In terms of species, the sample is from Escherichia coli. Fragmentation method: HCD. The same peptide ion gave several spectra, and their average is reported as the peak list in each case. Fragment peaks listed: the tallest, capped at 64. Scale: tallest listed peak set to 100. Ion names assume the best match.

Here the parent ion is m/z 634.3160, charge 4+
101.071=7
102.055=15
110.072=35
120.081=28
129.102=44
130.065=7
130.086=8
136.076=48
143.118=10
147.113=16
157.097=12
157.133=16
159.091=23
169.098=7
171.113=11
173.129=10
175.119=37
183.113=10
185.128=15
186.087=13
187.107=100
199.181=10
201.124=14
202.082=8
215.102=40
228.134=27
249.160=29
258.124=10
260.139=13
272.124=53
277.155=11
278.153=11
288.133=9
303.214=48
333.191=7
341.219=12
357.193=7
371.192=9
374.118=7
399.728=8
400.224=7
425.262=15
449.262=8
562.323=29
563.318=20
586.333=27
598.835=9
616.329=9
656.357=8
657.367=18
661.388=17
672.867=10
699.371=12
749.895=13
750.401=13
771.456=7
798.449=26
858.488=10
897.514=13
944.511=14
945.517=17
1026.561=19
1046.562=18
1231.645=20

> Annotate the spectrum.
y1 = 175.119; y3 = 425.262; y4 = 562.323; y5 = 661.388; y6 = 798.449; y6++ = 399.728; y7 = 897.514; y7++ = 449.262; y8 = 1026.561; y9++ = 563.318; y10++ = 598.835; y12++ = 699.371; y13++ = 749.895; b2 = 277.155; a2 = 249.160; DEE internal = 374.118; immonium E = 102.055; immonium H = 110.072; immonium Y = 136.076; immonium W = 159.091; y6++ 13C = 400.224; y13++ 13C = 750.401

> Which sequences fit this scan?
LYTWDEEVTSNAVEVHVHHLR
Certainty: firm
Alternative assignments: none

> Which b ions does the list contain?
b2.